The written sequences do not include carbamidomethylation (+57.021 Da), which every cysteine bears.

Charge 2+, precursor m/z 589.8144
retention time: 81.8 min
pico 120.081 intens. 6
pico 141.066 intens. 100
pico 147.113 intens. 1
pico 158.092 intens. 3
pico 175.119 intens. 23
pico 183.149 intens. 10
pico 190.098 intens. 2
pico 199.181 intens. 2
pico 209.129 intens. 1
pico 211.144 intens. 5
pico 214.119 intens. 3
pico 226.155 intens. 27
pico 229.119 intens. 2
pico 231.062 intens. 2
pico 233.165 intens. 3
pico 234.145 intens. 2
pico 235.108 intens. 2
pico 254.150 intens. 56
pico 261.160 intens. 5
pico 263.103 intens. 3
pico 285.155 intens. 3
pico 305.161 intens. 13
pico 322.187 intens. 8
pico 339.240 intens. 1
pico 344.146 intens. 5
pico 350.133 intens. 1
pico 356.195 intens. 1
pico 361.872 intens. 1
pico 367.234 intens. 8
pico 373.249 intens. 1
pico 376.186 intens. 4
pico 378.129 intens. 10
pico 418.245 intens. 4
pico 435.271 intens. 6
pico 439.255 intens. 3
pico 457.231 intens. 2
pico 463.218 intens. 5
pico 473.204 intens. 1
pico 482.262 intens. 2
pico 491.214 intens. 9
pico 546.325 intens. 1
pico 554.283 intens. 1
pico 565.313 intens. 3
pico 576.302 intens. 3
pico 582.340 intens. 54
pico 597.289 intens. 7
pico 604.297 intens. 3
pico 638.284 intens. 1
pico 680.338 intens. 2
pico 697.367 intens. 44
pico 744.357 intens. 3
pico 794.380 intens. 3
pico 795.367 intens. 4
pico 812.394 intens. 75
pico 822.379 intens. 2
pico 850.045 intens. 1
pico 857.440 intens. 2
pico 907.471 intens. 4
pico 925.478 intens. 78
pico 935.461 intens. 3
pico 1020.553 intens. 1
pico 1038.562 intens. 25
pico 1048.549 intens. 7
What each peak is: {"175.119": "y1", "322.187": "y2", "435.271": "y3", "582.340": "y4", "697.367": "y5", "812.394": "y6", "925.478": "y7", "1038.562": "y8", "141.066": "b1", "254.150": "b2", "367.234": "b3", "482.262": "b4", "597.289": "b5", "744.357": "b6", "857.440": "b7", "158.092": "y1-NH3", "305.161": "y2-NH3", "418.245": "y3-NH3", "565.313": "y4-NH3", "680.338": "y5-NH3", "794.380": "y6-H2O", "795.367": "y6-NH3", "907.471": "y7-H2O", "1020.553": "y8-H2O", "226.155": "a2", "339.240": "a3", "229.119": "LD internal", "231.062": "DD internal", "233.165": "FL-CO internal", "235.108": "DF-CO internal", "261.160": "FL internal", "263.103": "DF internal", "344.146": "LDD internal", "376.186": "DFL internal", "378.129": "DDF internal", "457.231": "LLDD internal", "491.214": "LDDF internal", "120.081": "imm F"}
Proposed peptides:
* (+43.01)-PLLDDFLFR 99%
Modifications: carbamylation on the N-terminus
Calculated monoisotopic mass: 1177.6132 Da
Mass error: +0.9 ppm
Protein: Ubiquitin carboxyl-terminal hydrolase 24 (USP24, Q9UPU5)
Taxon: Homo sapiens
Precursor neutral mass: 1177.614 Da
Residues the ladder does not order: none

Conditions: The biological source of the sample is Homo sapiens. Experimental condition: clinical group: histologically normal; time: adult; material: CD4+ T cells; extract: basic reversed-phase peptide fractionation; method: basic reversed-phase fractionation, LTQ Orbitrap Elite; fraction: 01. The proteins underwent trypsin digestion. Fragmentation used: HCD.